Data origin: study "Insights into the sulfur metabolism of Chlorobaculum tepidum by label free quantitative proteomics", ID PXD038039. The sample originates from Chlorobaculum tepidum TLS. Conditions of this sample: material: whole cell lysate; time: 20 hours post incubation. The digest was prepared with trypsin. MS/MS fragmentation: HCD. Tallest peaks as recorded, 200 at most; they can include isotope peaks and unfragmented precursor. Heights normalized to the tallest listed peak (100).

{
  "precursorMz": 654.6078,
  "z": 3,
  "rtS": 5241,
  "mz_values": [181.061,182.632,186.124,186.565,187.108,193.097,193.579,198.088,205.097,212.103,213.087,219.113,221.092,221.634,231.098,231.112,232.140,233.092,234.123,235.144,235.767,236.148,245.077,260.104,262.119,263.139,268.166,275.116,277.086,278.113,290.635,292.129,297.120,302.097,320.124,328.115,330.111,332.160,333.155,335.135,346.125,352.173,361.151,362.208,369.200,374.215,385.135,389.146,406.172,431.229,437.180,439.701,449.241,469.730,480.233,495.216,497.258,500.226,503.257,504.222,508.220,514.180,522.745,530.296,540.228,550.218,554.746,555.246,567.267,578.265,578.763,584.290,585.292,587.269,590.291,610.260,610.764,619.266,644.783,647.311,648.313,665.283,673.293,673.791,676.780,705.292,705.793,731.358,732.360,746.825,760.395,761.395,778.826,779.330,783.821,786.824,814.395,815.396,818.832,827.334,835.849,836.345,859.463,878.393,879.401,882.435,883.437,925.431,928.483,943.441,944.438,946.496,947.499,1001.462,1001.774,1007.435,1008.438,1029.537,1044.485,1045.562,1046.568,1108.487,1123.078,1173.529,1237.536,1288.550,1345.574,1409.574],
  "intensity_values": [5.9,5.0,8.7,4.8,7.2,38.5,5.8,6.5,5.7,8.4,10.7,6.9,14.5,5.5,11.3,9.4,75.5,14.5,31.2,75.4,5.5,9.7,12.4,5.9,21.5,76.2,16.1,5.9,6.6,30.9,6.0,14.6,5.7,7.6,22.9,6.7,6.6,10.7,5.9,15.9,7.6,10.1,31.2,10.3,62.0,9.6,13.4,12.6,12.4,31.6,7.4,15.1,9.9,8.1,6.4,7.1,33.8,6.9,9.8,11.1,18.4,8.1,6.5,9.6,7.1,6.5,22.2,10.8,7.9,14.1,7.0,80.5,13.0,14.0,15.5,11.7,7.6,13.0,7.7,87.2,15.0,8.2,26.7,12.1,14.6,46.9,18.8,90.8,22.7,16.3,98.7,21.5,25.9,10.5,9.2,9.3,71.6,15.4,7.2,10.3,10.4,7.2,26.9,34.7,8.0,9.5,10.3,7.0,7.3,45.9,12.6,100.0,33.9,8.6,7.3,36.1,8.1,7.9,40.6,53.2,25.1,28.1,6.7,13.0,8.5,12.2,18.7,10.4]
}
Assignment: AGYNFGDETEM[Oxidation]FSQHGR
Est. probability: 0.99
Calculated monoisotopic mass: 1960.8010 Da; Precursor mass error: +0.3 ppm; Explained intensity: 48%; Cleavages seen: 13 of 16; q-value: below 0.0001; Observed mass: 1960.802 Da; Residues the ladder does not order: A1-Y3, G16-R17
Assignments: y6 = 731.358, y5 = 584.290, y2 = 232.140, y7-CH4SO = 814.395, y3 = 369.200, y12++ = 705.292, y8-CH4SO = 943.441, y9-CH4SO = 1044.485, y8 = 1007.435, y7 = 878.393, y4 = 497.258, y9 = 1108.487, y12-CH4SO++ = 673.293, y13++ = 778.826, internal FGD = 320.124, y6 iso1 = 732.360, y9++ = 554.746, y12++ iso1 = 705.793, y12-CH4SO = 1345.574, y13-CH4SO++ = 746.825, internal GYN = 335.135, y7-CH4SO iso1 = 815.396, y7++ = 439.701, b3 = 292.129, y11++ = 676.780, y10-CH4SO++ = 587.269, y5 iso1 = 585.292, y10-CH4SO = 1173.529, y10++ = 619.266, y8-CH4SO iso1 = 944.438, b4-NH3 = 389.146, b4 = 406.172, y11-CH4SO = 1288.550, y12-CH4SO++ iso1 = 673.791, b6 = 610.260, y8++ = 504.222, y9++ iso1 = 555.246, y13++ iso1 = 779.330, y14++ = 835.849, y12 = 1409.574, y14-NH3++ = 827.334, y3-NH3 = 352.173, y10 = 1237.536, y8 iso1 = 1008.438, y7 iso1 = 879.401, y5-NH3 = 567.267, y11-CH4SO++ = 644.783, internal DET = 346.125, internal GDE = 302.097, y14++ iso1 = 836.345, y8-H2O++ = 495.216, internal FSQH = 500.226, internal DET-H2O = 328.115, y9-CH4SO++ = 522.745, y4-NH3 = 480.233